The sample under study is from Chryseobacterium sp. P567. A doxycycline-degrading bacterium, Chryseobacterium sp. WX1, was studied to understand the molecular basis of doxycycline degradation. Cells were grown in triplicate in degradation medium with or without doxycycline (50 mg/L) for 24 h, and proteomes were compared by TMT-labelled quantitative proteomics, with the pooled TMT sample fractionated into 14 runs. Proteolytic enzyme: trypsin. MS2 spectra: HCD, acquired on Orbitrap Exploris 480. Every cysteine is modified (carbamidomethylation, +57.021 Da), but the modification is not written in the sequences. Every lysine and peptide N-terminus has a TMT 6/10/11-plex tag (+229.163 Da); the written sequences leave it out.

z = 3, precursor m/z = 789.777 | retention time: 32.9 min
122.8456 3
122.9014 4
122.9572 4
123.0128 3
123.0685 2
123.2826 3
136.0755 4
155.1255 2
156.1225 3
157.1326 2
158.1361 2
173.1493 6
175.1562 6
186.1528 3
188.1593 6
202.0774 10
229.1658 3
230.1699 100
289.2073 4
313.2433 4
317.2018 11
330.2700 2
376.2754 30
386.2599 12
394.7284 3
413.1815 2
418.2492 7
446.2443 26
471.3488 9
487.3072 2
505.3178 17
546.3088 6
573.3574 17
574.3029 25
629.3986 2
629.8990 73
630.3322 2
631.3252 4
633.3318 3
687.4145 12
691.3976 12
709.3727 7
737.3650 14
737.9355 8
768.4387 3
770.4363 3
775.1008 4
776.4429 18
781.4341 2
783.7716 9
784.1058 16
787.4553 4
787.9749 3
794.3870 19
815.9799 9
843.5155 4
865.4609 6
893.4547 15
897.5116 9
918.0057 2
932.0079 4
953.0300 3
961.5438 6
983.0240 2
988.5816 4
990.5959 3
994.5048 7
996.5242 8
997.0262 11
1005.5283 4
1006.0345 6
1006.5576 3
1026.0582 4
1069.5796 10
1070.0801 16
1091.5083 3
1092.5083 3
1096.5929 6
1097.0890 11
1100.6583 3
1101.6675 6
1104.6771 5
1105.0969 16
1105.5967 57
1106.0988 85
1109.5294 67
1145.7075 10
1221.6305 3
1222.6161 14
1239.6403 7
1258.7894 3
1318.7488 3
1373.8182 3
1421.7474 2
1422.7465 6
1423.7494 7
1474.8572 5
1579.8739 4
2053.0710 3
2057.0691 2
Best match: SEQYGVTDIKPWEK (possible, 50%); alternatively SEQYGVTDLKPWEK (possible, 50%)
These differ only by I and L, which have the same mass.
Precursor neutral mass: 2366.309 Da
What each peak is under the best match:
136.0755 imm. Y
230.1699 tag ion
289.2073 a1
317.2018 b1
376.2754 y1
394.7284 y4(2+)
413.1815 int(PWE)
418.2492 a2
446.2443 b2
471.3488 int(IK)
487.3072 y2-H2O
505.3178 y2
546.3088 a3
573.3574 y5(2+)
574.3029 b3
629.8990 y6(2+)
687.4145 y7(2+)
691.3976 y3
709.3727 a4
737.3650 b4
737.9355 y8(2+)
770.4363 y4-H2O
781.4341 b10-H2O(2+)
783.7716 parent-H2O(3+)
784.1058 parent-NH3(3+)
794.3870 b5
815.9799 y10(2+)
865.4609 a6
893.4547 b6
897.5116 y11(2+)
932.0079 b12(2+)
953.0300 y12-NH3(2+)
961.5438 y12(2+)
994.5048 b7
996.5242 b13(2+)
997.0262 b13(2+) 13C
1026.0582 y13(2+)
1092.5083 b8-NH3
1109.5294 b8
1145.7075 y5
1222.6161 b9
1258.7894 y6
1373.8182 y7
1474.8572 y8
1579.8739 b10